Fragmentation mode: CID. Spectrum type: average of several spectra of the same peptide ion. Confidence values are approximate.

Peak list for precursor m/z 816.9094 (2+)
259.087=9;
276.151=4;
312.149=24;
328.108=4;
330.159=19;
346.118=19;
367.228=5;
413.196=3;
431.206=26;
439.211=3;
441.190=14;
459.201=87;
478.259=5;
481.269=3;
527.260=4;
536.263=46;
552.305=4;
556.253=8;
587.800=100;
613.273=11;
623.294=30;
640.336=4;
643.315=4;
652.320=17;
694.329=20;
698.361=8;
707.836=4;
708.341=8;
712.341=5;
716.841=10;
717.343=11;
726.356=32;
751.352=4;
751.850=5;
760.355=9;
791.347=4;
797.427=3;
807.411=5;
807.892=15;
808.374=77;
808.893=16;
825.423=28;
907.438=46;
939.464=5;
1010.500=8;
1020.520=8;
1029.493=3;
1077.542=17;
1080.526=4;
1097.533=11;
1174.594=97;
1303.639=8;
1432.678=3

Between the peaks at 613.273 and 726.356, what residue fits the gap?
The step is 113.083; leucine or isoleucine (L/I) has residue mass 113.084 and matches it.

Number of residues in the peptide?
15 amino acid residues.

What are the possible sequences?
  LSEEPGLVNASPYEK - 99%

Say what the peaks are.
m/z 259.087: internal EE
m/z 276.151: y(2)
m/z 312.149: b(3)-H2O
m/z 328.108: internal SEE-H2O
m/z 330.159: b(3)
m/z 346.118: internal SEE
m/z 367.228: internal PGLV
m/z 431.206: a(4)
m/z 439.211: y(3)
m/z 441.190: b(4)-H2O
m/z 459.201: b(4)
m/z 481.269: internal PGLVN
m/z 536.263: y(4)
m/z 552.305: internal PGLVNA
m/z 556.253: b(5)
m/z 587.800: y(11)(2+)
m/z 613.273: b(6)
m/z 623.294: y(5)
m/z 643.315: y(12)-H2O(2+)
m/z 652.320: y(12)(2+)
m/z 694.329: y(6)
m/z 698.361: a(7)
m/z 707.836: y(13)-H2O(2+)
m/z 708.341: b(7)-H2O
m/z 716.841: y(13)(2+)
m/z 717.343: y(13)(2+)+i
m/z 726.356: b(7)
m/z 751.352: y(14)-H2O(2+)
m/z 751.850: y(14)-NH3(2+)
m/z 760.355: y(14)(2+)
m/z 791.347: y(7)-NH3
m/z 797.427: a(8)
m/z 807.411: b(8)-H2O
m/z 807.892: prec-H2O(2+)
m/z 808.374: y(7)
m/z 825.423: b(8)
m/z 907.438: y(8)
m/z 939.464: b(9)
m/z 1010.500: b(10)
m/z 1020.520: y(9)
m/z 1077.542: y(10)
m/z 1097.533: b(11)
m/z 1174.594: y(11)
m/z 1303.639: y(12)
m/z 1432.678: y(13)